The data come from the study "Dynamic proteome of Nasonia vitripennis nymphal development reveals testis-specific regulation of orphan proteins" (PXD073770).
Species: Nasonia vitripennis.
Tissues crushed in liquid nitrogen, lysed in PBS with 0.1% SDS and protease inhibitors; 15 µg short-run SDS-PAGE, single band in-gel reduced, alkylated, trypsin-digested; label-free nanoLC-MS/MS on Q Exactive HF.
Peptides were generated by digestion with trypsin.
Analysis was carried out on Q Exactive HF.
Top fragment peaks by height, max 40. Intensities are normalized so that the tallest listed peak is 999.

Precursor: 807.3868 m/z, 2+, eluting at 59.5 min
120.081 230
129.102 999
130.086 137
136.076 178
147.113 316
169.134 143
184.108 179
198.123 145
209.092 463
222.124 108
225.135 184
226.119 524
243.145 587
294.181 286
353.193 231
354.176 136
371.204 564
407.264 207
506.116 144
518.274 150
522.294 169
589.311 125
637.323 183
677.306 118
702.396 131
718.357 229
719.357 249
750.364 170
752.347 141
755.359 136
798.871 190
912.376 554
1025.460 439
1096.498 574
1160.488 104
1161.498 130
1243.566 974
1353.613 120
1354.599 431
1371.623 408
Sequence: NKQFAIC[Carbamidomethyl]DDDLFK (confidence 0.99)
PTMs: carbamidomethylation on C7
Intensity explained: 82%
Bonds covered: 12 of 12
Source protein: Upstream activation factor subunit spp27 (A0A7M7GD48)
Order taken from the database: none
Peak annotations:
- 120.081: imm. F
- 129.102: y1-H2O
- 130.086: y1-NH3
- 147.113: y1
- 225.135: b2-H2O
- 226.119: b2-NH3
- 243.145: b2
- 294.181: y2
- 353.193: b3-H2O
- 354.176: b3-NH3
- 371.204: b3
- 407.264: y3
- 506.116: C[Carbamidomethyl]DDD internal
- 518.274: b4
- 522.294: y4
- 589.311: b5
- 637.323: y5
- 677.306: y11-H2O++
- 702.396: b6
- 750.364: y12++
- 752.347: y6
- 798.871: parent-NH3++
- 912.376: y7
- 1025.460: y8
- 1096.498: y9
- 1243.566: y10
- 1353.613: y11-H2O
- 1354.599: y11-NH3
- 1371.623: y11